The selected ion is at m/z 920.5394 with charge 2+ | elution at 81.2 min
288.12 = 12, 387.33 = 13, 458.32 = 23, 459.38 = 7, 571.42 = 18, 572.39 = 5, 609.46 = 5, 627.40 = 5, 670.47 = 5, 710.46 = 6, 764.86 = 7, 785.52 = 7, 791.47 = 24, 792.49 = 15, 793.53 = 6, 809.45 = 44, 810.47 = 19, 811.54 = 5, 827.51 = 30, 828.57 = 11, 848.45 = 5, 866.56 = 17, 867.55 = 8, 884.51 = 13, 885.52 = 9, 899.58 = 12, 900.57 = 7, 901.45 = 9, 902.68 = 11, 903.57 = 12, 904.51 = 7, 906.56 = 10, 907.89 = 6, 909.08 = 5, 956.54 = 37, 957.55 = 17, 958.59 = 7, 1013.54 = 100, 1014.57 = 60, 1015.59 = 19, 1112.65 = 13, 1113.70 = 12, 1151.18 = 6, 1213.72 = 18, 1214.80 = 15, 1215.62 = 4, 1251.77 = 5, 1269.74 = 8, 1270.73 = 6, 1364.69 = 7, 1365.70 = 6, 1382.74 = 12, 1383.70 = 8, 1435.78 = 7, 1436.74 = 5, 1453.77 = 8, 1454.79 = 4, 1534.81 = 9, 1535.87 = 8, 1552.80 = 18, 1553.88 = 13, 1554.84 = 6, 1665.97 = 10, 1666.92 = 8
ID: ADLLTLTVGGNDVLAVIR
How sure: good, 90%
Alternative assignments: none in contention
Molecular formula: C81H142N22O26; Backbone bonds with an ion: 12 of 17; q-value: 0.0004; Precursor neutral mass: 1839.064 Da; Residues whose order the peaks leave open: A1-L6
Annotation: y2+ (288.12) | y3+ (387.33) | y4+ (458.32) | y4+ isotope (459.38) | y5+ (571.42) | y5+ isotope (572.39) | b6-H2O+ (609.46) | b6+ (627.40) | y6+ (670.47) | b7-H2O+ (710.46) | y7+ (785.52) | b8-H2O+ (809.45) | b8-H2O+ isotope (810.47) | b8+ (827.51) | b8+ isotope (828.57) | b9-H2O+ (866.56) | b9-H2O+ isotope (867.55) | b9+ (884.51) | b9+ isotope (885.52) | y8+ (899.58) | y8+ isotope (900.57) | y9+ (956.54) | y9+ isotope (957.55) | y10+ (1013.54) | y10+ isotope (1014.57) | y11+ (1112.65) | y12+ (1213.72) | y12+ isotope (1214.80) | b13-H2O+ (1251.77) | b13+ (1269.74) | b13+ isotope (1270.73) | b14-H2O+ (1364.69) | b14+ (1382.74) | b14+ isotope (1383.70) | b15-H2O+ (1435.78) | b15+ (1453.77) | b15+ isotope (1454.79) | b16-H2O+ (1534.81) | b16+ (1552.80) | b16+ isotope (1553.88) | b17+ (1665.97) | b17+ isotope (1666.92)

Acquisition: The study's record names Streptococcus agalactiae FSL S3-026 and Streptococcus dysgalactiae subsp. equisimilis SK1249. The digest was prepared with trypsin. Fragments were measured at unit resolution, so match them within 0.5 m/z.